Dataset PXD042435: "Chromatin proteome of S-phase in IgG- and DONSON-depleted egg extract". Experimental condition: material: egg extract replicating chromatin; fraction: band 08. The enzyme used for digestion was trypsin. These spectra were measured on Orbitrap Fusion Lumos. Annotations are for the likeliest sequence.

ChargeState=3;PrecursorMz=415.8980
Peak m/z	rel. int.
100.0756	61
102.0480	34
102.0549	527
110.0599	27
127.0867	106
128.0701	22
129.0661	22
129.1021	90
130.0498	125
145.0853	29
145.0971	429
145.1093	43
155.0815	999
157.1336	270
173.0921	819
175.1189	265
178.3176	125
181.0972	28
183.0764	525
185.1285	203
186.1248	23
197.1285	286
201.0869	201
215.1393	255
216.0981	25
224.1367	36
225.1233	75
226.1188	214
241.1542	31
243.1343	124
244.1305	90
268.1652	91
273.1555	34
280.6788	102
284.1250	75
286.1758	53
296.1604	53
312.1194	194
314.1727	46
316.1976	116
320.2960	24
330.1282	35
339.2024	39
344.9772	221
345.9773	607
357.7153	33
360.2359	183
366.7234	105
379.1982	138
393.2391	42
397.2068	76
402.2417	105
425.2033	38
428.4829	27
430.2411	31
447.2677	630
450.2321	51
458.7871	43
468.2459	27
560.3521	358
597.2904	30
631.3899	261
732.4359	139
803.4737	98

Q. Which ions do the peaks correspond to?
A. 102.0549 a1 | 157.1336 internal LA-CO | 173.0921 a2 | 175.1189 y1 | 183.0764 b2-H2O | 185.1285 internal LA | 186.1248 internal GK | 201.0869 b2 | 215.1393 internal EL-CO | 224.1367 y4²⁺ | 225.1233 internal EL-H2O | 226.1188 internal ATA-H2O | 243.1343 internal EL | 244.1305 internal ATA | 268.1652 internal LAT-H2O | 273.1555 internal SGK | 280.6788 y5²⁺ | 286.1758 internal LAT | 296.1604 internal AEL-H2O | 312.1194 b3-H2O | 314.1727 internal AEL | 316.1976 y6²⁺ | 330.1282 b3 | 357.7153 y7-H2O²⁺ | 360.2359 y3 | 366.7234 y7²⁺ | 393.2391 y8-H2O²⁺ | 402.2417 y8²⁺ | 425.2033 b4-H2O | 430.2411 y4-NH3 | 447.2677 y4 | 458.7871 y9²⁺ | 560.3521 y5 | 597.2904 b6-H2O | 631.3899 y6 | 732.4359 y7 | 803.4737 y8

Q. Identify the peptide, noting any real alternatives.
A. EAELATALSGKR 99%